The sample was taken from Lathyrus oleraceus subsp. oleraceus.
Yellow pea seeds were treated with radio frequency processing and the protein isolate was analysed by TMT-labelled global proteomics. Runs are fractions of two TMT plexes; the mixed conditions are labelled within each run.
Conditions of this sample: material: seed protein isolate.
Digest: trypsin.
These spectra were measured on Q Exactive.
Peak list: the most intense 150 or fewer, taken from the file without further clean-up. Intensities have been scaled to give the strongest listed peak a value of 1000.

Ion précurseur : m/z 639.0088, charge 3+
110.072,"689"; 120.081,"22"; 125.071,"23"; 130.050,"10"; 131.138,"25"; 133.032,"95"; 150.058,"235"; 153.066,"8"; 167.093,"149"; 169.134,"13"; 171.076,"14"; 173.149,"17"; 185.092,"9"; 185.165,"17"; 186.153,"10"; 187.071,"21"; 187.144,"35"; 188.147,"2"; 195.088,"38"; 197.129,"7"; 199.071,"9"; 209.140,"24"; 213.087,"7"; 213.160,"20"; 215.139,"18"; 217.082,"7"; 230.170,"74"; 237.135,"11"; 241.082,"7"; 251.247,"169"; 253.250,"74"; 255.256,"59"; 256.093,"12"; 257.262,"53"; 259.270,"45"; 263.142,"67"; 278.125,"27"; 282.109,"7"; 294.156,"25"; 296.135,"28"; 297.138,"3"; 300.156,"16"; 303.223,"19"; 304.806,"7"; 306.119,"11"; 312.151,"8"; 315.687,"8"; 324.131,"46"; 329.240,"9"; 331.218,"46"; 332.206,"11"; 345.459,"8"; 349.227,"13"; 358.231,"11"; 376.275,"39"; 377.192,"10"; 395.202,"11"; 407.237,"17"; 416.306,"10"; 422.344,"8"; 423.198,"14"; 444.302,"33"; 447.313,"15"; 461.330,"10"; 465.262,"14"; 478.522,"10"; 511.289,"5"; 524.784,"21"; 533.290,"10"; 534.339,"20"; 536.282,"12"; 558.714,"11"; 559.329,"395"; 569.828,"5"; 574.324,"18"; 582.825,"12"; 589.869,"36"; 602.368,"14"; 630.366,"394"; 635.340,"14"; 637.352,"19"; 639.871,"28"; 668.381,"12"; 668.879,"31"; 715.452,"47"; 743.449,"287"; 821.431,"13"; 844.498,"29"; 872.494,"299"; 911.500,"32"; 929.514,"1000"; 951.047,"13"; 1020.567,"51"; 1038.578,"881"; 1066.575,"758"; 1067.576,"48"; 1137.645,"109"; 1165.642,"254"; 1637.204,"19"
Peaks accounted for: 929.514 = b7+ | 1038.578 = a8+ | 1066.575 = b8+ | 110.072 = Imm-H | 559.329 = b3+ | 630.366 = b4+ | 872.494 = b6+ | 743.449 = b5+ | 1165.642 = b9+ | 150.058 = y1+ | 167.093 = GH-CO internal | 1137.645 = a9+ | 230.170 = intact tag | 263.142 = y2+ | 1067.576 = b8+ iso1 | 715.452 = a5+ | 324.131 = EGH internal | 331.218 = b1+ | 195.088 = GH internal | 187.144 = TL-CO internal | 444.302 = b2+ | 911.500 = b7-H2O+ | 844.498 = a6+ | 294.156 = GHV internal | 131.138 = reporter | 209.140 = HV-CO internal | 524.784 = b8-H2O++ | 187.071 = DA internal | 213.160 = VL internal | 303.223 = a1+ | 215.139 = TL internal | 574.324 = b9-H2O++ | 407.237 = GHVL internal | 185.165 = VL-CO internal | 300.156 = LDA internal | 602.368 = a4+ | 423.198 = EGHV internal | 668.381 = b11++ | 237.135 = HV internal | 306.119 = EGH-H2O internal | 416.306 = a2+ | 199.071 = ES-H2O internal | 197.129 = TL-H2O internal | 217.082 = ES internal | 188.147 = TL-CO internal iso1
Interpretation: (tmt)-TLDAIEGHVLGESTLM [99%]
Mods: a TMT 6/10/11-plex tag on the N-terminus
Chemical formula: C80[13C]4H140N19[15N]O28S
Calculated mass: 1913.9971 Da
Precursor error: +3.9 ppm
Taxon: Pisum sativum
Cleavage: one end was not made by the enzyme